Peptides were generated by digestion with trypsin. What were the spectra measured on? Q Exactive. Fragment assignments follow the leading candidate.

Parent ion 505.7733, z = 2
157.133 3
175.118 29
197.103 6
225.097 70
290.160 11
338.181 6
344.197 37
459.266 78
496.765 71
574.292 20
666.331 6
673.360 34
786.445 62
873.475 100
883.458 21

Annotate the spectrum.
175.12 y1, 197.10 a2, 225.10 b2, 338.18 b3, 459.27 y4, 496.77 p-H2O 2+, 574.29 y5, 673.36 y6, 786.45 y7, 873.48 y8

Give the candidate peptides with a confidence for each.
HSLVDGINR (prob. 99%)